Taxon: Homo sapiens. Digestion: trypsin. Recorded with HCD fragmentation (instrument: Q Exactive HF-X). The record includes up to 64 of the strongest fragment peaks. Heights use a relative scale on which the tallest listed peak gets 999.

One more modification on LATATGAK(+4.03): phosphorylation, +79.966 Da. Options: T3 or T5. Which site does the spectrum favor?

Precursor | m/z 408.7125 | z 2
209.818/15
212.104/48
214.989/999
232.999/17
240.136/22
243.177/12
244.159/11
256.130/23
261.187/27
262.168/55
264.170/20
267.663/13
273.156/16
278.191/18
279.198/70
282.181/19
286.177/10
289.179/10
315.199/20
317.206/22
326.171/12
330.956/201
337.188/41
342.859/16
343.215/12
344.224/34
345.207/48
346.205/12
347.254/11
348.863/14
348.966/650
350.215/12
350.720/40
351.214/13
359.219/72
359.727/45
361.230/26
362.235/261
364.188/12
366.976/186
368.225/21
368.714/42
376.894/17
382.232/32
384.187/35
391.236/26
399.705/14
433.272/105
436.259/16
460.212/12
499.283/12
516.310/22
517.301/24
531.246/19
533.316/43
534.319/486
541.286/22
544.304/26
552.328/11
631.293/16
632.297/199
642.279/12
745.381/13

With the modification at T5, the peptide reads LATAT(+79.97)GAK(+4.03). Looking at b3 at 286.177, y4 at 460.212 and y5 at 531.246, the match is with T5, not with T3.

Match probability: 99%
Explained peaks:
| m/z | ion |
|---|---|
| 261.187 | y3-H2O |
| 262.168 | y3-NH3 |
| 267.663 | y6-H3PO4^2+ |
| 279.198 | y3 |
| 286.177 | b3 |
| 359.727 | precursor-H3PO4^2+ |
| 362.235 | y4-H3PO4 |
| 399.705 | precursor-H2O^2+ |
| 433.272 | y5-H3PO4 |
| 460.212 | y4 |
| 531.246 | y5 |
| 534.319 | y6-H3PO4 |
| 632.297 | y6 |